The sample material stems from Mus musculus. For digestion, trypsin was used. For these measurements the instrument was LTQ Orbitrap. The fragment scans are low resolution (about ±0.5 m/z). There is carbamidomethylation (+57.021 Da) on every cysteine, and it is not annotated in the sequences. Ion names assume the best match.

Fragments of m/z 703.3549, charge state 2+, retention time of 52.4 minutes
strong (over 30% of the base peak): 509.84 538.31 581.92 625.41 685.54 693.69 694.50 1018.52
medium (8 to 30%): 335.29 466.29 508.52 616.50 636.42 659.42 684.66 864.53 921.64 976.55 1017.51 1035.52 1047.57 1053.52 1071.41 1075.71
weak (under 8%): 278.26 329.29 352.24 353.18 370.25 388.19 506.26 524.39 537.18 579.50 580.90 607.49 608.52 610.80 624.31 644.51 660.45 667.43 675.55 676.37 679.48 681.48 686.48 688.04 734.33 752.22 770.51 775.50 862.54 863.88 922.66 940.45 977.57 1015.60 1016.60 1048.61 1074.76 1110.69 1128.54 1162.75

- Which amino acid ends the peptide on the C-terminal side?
  The residue is arginine (R).

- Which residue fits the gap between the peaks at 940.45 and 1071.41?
  Gap of 130.96 observed, consistent with residue mass 131.04 for methionine (M).

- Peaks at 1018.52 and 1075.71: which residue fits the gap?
  Delta = 57.19; match: glycine (G) (residue mass 57.02).

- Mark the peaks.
  278.26 is y2 | 335.29 is y3 | 466.29 is y4 | 579.50 is y5 | 636.42 is y6 | 864.53 is y8 | 921.64 is y9 | 1018.52 is y10 | 509.84 is y10 2+ | 1075.71 is y11 | 538.31 is y11 2+ | 1162.75 is y12 | 581.92 is y12 2+ | 625.41 is y13 2+ | 388.19 is b5 | 770.51 is b9 | 940.45 is b11 | 1071.41 is b12 | 1128.54 is b13 | 616.50 is y13-H2O 2+ | 370.25 is b5-H2O | 524.39 is b7-H2O | 1053.52 is b12-H2O | 1110.69 is b13-H2O | 922.66 is y9 M+1

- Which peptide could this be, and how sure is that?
  GVSSGPGPMGLMGPR(+6.02)
ID confidence: confident
Lower-ranked matches: none found

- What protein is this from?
  Collagen alpha-2(I) chain (Col1a2, Q01149), residues 91 to 105.

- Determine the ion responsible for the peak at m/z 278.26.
  At m/z 278.26: y2, corresponding to the last 2 residues (PR), charge 1+.

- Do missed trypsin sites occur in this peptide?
  The peptide contains none.

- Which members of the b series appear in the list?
  b5, b9, b11, b12 and b13.